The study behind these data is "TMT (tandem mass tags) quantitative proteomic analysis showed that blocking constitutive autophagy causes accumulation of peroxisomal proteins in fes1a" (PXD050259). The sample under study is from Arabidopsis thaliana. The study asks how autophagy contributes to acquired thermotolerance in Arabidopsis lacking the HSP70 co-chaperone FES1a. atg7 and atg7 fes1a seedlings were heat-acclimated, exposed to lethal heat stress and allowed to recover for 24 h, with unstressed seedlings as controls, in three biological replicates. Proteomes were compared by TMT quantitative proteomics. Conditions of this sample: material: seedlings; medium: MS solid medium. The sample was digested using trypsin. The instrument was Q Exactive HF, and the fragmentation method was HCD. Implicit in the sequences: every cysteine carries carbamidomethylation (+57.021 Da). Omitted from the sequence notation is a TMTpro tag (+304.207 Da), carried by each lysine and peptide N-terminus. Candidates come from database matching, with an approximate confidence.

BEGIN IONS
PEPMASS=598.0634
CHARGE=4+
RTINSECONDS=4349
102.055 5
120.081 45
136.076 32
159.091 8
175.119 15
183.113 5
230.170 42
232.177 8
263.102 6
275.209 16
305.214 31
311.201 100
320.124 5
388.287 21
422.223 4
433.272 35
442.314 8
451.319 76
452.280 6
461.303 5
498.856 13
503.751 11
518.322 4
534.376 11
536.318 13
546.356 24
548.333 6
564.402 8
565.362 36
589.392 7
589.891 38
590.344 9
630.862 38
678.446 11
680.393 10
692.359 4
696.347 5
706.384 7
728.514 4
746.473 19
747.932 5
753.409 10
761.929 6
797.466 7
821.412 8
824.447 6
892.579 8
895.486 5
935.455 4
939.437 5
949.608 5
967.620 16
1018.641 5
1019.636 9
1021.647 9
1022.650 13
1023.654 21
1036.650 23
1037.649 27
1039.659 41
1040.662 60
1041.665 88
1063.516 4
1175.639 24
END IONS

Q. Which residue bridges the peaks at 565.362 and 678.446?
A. The peaks are 113.084 apart, matching leucine or isoleucine (L/I) with residue mass 113.084.

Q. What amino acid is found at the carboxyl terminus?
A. K, that is, lysine.

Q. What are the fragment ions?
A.
451.32 y1
120.08 Imm-F
565.36 y2
433.27 b1
305.21 intact tag
546.36 b2
678.45 y3
821.41 b4
706.38 b3
548.33 y2-NH3
320.12 int(GFD)
1063.52 b7
935.46 b5

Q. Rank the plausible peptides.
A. QLCDNAGFDATDVLNK, secure, 99%

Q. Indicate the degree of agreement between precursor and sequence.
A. m/z calculated: 598.0633. Resulting error: +0.2 ppm.